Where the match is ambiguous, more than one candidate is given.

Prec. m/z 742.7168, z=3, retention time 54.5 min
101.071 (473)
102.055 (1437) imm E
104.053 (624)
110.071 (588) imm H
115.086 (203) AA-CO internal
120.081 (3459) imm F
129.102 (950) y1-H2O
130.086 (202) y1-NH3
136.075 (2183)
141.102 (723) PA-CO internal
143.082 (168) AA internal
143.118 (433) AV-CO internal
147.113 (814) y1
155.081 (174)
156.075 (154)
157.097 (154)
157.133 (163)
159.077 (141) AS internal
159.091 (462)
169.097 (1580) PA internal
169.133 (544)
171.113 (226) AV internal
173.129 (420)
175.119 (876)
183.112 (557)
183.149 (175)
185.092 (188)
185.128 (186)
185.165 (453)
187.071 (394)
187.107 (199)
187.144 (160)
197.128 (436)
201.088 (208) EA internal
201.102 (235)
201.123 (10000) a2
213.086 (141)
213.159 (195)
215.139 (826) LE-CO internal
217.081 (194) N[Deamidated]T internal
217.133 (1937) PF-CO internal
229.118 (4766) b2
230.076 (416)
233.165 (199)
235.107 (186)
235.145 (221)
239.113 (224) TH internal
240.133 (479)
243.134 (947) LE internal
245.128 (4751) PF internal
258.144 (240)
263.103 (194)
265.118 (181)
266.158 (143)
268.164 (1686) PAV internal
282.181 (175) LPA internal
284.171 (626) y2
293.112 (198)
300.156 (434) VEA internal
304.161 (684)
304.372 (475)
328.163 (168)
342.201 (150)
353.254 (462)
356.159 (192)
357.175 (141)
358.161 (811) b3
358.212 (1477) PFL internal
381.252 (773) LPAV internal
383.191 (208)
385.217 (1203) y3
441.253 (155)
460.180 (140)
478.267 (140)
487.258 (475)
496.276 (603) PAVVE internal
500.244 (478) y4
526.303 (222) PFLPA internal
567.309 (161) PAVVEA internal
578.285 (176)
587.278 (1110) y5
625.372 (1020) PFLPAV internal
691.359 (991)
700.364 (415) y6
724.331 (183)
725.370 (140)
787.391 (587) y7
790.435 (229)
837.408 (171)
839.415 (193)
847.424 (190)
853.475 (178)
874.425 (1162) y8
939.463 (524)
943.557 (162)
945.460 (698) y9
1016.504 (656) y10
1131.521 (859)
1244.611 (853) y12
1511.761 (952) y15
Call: DLEPFLPAVVEAASSISN[Deamidated]THK
Certainty: 0.99
Alternatives: -
Formula: C99H156N24O34
Calculated mass: 2225.1216 Da
Precursor error: +3.1 ppm
Explained intensity: 72%
Backbone bonds with an ion: 14 of 20
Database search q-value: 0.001
Measured neutral mass: 2225.129 Da
Residues whose order the peaks leave open: D1-L2, P4-L6, P7-V9, V10-E11

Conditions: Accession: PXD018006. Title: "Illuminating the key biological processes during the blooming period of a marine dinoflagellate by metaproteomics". The sample derives from Prorocentrum donghaiense. Metaproteomic comparison of field-collected cells of the bloom-forming marine dinoflagellate Prorocentrum donghaiense at non-bloom, mid-bloom and late-bloom stages, asking how high biomass growth is sustained under low CO2 and inorganic nutrients. The deposited runs appear to be high-pH fractions of peptide samples. Conditions of this sample: material: cells (field phytoplankton); setting: coastal sea, dinoflagellate bloom area; extract: tryptic peptides, high-pH reversed-phase fraction. Proteins were subjected to digestion with trypsin. The spectra come from Q Exactive HF, and fragmentation was by HCD.